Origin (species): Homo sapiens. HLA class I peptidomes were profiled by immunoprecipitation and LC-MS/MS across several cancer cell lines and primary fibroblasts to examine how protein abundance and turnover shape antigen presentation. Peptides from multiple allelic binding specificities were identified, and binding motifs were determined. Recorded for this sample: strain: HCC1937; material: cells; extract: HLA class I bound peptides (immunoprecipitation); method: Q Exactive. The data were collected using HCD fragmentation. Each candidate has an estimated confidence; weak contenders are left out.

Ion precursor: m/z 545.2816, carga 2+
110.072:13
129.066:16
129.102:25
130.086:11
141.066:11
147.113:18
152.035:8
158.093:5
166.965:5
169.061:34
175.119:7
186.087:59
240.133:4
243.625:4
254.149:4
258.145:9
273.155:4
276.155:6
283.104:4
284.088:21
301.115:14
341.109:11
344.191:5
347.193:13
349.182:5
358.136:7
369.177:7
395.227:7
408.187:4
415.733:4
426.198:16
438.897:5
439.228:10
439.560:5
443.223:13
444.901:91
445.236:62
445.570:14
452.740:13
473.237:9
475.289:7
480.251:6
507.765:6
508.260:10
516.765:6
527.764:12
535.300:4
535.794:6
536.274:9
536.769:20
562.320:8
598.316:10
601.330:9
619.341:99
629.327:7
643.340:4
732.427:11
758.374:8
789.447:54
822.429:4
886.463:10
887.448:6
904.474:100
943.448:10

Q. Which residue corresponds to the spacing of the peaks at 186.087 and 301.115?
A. Taking the difference yields 115.028, in agreement with aspartate (D), residue mass 115.027.

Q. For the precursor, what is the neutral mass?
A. With 1.00728 as the proton mass, (m/z − 1.00728) × 2 = 1088.549 Da.

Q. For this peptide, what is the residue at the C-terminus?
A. Lysine, written K.

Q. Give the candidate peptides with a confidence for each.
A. GQDGIGSKAEK
Conf.: 99%

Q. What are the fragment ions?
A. y9 904.474; y6 619.341; b2 186.087; y8 789.447; b2-17 169.061; y1-18 129.102; b3-17 284.088; p-17^2 536.769; y1 147.113; b3 301.115; y3 347.193; y9^2 452.740; y7 732.427; b4-17 341.109; y1-17 130.086; y9-18 886.463; y10-17^2 508.260; b10 943.448; p-18^2 536.274; y2-18 258.145; y6-18 601.330; y5 562.320; b4 358.136; y4 475.289; y8^2 395.227; y2 276.155; y10-18^2 507.765; y10^2 516.765; y9-17 887.448; a2 158.093; int GSKA 344.191; int GSK 273.155; b3-18 283.104